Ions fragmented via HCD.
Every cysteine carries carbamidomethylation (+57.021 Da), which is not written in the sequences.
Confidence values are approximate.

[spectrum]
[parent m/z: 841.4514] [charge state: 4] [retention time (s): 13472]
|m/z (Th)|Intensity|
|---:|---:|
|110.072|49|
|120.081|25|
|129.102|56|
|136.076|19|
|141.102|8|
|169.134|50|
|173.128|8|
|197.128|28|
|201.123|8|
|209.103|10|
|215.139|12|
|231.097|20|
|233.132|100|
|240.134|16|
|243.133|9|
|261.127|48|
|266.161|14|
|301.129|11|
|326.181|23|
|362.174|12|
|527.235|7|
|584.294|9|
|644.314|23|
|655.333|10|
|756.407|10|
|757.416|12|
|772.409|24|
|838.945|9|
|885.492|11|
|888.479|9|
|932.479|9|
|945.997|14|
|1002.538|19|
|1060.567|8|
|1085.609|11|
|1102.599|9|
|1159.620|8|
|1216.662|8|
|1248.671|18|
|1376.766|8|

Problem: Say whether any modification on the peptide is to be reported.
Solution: Yes (oxidation on M1).

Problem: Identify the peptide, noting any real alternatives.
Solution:
1. M[Oxidation]LTELEKALNSIIDVYHKYSLIKGNFHAV: 99%

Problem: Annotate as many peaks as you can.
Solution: 110.072 imm H | 120.081 imm F | 136.076 imm Y | 173.128 int(SI-CO) | 197.128 b2-CH4SO | 201.123 int(SI) | 209.103 int(HA) | 215.139 int(LT) | 231.097 int(TE) | 233.132 a2 | 243.133 int(EL) | 261.127 b2 | 266.161 int(HK) | 301.129 int(YH) | 326.181 y3 | 362.174 b3 | 644.314 y6 | 757.416 y13++ | 772.409 y7 | 838.945 y14++ | 885.492 y8 | 888.479 y15++ | 932.479 b8 | 945.997 y16++ | 1002.538 y17++ | 1085.609 y10 | 1102.599 y19++ | 1248.671 y11 | 1376.766 y12

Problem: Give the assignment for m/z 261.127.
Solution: That peak, m/z 261.127, is b2: the first 2 residues (ML), charge 1+.

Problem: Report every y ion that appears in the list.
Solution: y3, y6, y7, y8, y10, y11, y12, y13, y14, y15, y16, y17 and y19.

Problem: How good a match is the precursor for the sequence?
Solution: Error +0.6 ppm vs. calculated m/z 841.4509.

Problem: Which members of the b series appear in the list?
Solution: b2, b3 and b8.